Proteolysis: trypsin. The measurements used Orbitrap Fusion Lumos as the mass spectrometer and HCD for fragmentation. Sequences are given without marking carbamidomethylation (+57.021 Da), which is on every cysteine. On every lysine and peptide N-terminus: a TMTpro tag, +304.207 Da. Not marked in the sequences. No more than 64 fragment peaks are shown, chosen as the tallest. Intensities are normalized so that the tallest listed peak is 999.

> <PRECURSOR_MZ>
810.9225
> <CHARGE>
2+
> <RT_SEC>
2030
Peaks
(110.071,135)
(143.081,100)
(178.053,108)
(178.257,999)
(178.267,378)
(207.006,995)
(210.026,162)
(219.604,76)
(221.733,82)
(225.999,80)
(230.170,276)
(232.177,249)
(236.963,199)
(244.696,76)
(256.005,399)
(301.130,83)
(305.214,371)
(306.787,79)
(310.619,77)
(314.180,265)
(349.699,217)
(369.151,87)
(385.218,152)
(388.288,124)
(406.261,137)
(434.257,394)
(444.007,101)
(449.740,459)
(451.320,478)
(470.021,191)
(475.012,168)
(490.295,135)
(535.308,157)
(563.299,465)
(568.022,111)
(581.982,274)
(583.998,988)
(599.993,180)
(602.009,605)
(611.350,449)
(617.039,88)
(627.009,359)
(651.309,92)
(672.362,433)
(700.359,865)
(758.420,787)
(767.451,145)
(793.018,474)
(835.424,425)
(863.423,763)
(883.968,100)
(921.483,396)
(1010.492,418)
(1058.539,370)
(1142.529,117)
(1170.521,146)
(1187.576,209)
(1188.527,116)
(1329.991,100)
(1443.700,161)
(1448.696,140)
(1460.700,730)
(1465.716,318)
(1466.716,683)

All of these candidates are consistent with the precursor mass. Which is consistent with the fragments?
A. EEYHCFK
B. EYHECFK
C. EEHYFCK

Candidate C: EEHYFCK.

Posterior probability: 0.99
Fragment matches: 700.359 = b3, 758.420 = y3, 863.423 = b4, 451.320 = y1, 563.299 = b2, 611.350 = y2, 672.362 = a3, 835.424 = a4, 1010.492 = b5, 921.483 = y4, 434.257 = b1, 305.214 = whole tag, 1058.539 = y5, 1187.576 = y6, 535.308 = a2, 1170.521 = b6, 406.261 = a1, 110.071 = immonium H, 1142.529 = a6